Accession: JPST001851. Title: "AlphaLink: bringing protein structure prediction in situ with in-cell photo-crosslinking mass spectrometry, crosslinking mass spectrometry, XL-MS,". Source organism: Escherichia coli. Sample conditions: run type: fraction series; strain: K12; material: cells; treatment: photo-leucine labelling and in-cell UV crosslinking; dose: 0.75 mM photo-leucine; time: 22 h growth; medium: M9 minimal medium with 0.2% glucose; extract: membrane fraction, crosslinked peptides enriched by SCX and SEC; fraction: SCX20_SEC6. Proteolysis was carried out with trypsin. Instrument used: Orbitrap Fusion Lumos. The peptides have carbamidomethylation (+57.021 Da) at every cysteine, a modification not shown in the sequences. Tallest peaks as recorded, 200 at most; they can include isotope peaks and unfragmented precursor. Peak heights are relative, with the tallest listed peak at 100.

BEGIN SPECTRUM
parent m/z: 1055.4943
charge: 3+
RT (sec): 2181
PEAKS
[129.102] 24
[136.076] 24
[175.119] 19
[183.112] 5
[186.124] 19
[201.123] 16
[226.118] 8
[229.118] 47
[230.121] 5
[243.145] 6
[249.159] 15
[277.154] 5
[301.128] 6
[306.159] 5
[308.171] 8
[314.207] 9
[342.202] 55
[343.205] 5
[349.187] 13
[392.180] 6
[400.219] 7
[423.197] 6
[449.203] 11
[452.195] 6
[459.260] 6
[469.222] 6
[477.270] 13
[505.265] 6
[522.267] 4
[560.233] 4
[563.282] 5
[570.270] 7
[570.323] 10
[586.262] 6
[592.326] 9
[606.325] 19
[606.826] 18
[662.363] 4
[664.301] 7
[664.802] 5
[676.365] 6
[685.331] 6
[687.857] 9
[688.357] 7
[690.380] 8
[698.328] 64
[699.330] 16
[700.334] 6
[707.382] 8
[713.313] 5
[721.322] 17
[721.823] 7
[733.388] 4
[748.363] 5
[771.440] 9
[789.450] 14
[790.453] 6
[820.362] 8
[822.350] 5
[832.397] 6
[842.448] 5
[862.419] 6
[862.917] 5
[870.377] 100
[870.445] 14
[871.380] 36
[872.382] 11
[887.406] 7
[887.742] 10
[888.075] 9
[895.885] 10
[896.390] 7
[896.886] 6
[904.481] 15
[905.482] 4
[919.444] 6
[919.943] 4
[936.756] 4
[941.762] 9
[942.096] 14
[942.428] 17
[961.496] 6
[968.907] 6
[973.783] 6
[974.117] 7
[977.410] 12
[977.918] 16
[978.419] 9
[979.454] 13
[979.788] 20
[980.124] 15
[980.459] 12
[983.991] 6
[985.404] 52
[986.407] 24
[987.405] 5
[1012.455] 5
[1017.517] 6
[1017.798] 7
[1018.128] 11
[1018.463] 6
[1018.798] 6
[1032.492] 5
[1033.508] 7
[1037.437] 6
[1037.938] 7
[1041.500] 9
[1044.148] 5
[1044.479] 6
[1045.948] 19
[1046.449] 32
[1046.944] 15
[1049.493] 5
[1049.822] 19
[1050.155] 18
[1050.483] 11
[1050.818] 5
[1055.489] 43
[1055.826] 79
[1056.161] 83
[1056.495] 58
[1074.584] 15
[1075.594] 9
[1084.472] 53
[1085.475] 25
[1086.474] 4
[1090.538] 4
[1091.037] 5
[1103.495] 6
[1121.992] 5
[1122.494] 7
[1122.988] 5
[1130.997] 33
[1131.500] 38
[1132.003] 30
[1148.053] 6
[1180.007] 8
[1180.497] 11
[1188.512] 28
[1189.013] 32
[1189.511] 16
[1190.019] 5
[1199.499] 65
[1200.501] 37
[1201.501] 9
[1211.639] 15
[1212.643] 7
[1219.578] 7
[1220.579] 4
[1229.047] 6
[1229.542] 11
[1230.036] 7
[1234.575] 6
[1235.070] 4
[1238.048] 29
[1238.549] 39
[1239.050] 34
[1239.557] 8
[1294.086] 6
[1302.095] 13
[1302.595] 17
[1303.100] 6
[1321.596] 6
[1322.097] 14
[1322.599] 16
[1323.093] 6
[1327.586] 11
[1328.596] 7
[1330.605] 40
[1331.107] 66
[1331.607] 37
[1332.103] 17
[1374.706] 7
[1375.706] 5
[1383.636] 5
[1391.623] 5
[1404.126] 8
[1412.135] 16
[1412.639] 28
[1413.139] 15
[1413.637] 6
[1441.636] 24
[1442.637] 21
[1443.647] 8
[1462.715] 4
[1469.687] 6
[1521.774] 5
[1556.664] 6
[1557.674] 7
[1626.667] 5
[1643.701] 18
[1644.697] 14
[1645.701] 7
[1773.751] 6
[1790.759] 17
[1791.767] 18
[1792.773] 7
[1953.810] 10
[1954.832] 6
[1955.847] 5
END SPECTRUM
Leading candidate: LDLYGKVDGLHYFSDNKDVDGDQTYMR, confident
Formula: C139H206N36O47S
Monoisotopic mass: 3163.4557 Da
Precursor mass error: +1.7 ppm
Explained intensity: 88%
Cleavages seen: 25 of 26
Neutral mass: 3163.461 Da
Marked peaks:
y1 175.119
y2 306.159
y3 469.222
y4 570.270
y5 698.328
y7 870.377
y8 985.404
y9 1084.472
y10 1199.499
y11 1327.586
y11++ 664.301
y12 1441.636
y12++ 721.322
y13 1556.664
y14 1643.701
y14++ 822.350
y15 1790.759
y15++ 895.885
y16++ 977.410
y17++ 1045.948
y19++ 1130.997
y20++ 1188.512
y21++ 1238.048
y22++ 1302.095
y23++ 1330.605
y24++ 1412.135
y24+++ 941.762
y25+++ 979.454
y26+++ 1017.798
b2 229.118
b3 342.202
b4 505.265
b6 690.380
b7 789.450
b8 904.481
b9 961.496
b10 1074.584
b11 1211.639
b11++ 606.325
b12 1374.706
b12++ 687.857
b13 1521.774
b15++ 862.419
b16++ 919.444
b19++ 1090.538
b20++ 1148.053
y3-NH3 452.195
y14-NH3 1626.667
y15-NH3 1773.751
y16-NH3++ 968.907
y17-NH3++ 1037.437
y19-H2O++ 1121.992
y20-NH3++ 1180.007
y21-H2O++ 1229.047
y21-NH3++ 1229.542
y23-H2O++ 1321.596
y23-NH3++ 1322.097
b7-H2O 771.440
b18-NH3++ 1032.492
a2 201.123
a3 314.207
a4 477.270
parent-H2O+++ 1049.493
parent-NH3+++ 1049.822
parent+++ 1055.489
int(GK) 186.124
int(NK) 243.145
int(LY-CO) 249.159
int(LY) 277.154
int(HY) 301.128
int(GLH) 308.171
int(YGK) 349.187
int(DLY) 392.180
int(GKVD) 400.219
int(DGLH) 423.197
int(DLYG) 449.203
immonium Y 136.076
b2 isotope 230.121
b3 isotope 343.205
b11++ isotope 606.826
y11++ isotope 664.802
b12++ isotope 688.357
y5 isotope 699.330
y5 2nd isotope 700.334
y12++ isotope 721.823
b7 isotope 790.453
b15++ isotope 862.917
y7 isotope 871.380
y7 2nd isotope 872.382
y15++ isotope 896.390
y15++ 2nd isotope 896.886
b8 isotope 905.482
b16++ isotope 919.943
y24+++ isotope 942.096
y24+++ 2nd isotope 942.428
y16++ isotope 977.918
y16++ 2nd isotope 978.419
y25+++ isotope 979.788
y25+++ 2nd isotope 980.124
y25+++ 3rd isotope 980.459
y8 isotope 986.407
y8 2nd isotope 987.405
y26+++ isotope 1018.128
y26+++ 2nd isotope 1018.463
y26+++ 3rd isotope 1018.798
y17-NH3++ isotope 1037.938
y17++ isotope 1046.449
y17++ 2nd isotope 1046.944
parent-NH3+++ isotope 1050.155
parent-NH3+++ 2nd isotope 1050.483
parent-NH3+++ 3rd isotope 1050.818
parent+++ isotope 1055.826
parent+++ 2nd isotope 1056.161
parent+++ 3rd isotope 1056.495
b10 isotope 1075.594
y9 isotope 1085.475
y9 2nd isotope 1086.474
b19++ isotope 1091.037
y19-H2O++ isotope 1122.494
y19-H2O++ 2nd isotope 1122.988
y19++ isotope 1131.500
y19++ 2nd isotope 1132.003
y20++ isotope 1189.013
y20++ 2nd isotope 1189.511
y20++ 3rd isotope 1190.019
y10 isotope 1200.501
y10 2nd isotope 1201.501
b11 isotope 1212.643
y21-NH3++ isotope 1230.036
y21++ isotope 1238.549
y21++ 2nd isotope 1239.050
y21++ 3rd isotope 1239.557
y22++ isotope 1302.595
y22++ 2nd isotope 1303.100
y23-NH3++ isotope 1322.599
y23-NH3++ 2nd isotope 1323.093
y11 isotope 1328.596
y23++ isotope 1331.107
y23++ 2nd isotope 1331.607
y23++ 3rd isotope 1332.103
b12 isotope 1375.706
y24++ isotope 1412.639
y24++ 2nd isotope 1413.139
y24++ 3rd isotope 1413.637
y12 isotope 1442.637
y12 2nd isotope 1443.647
y13 isotope 1557.674
y14 isotope 1644.697
y14 2nd isotope 1645.701
y15 isotope 1791.767
y15 2nd isotope 1792.773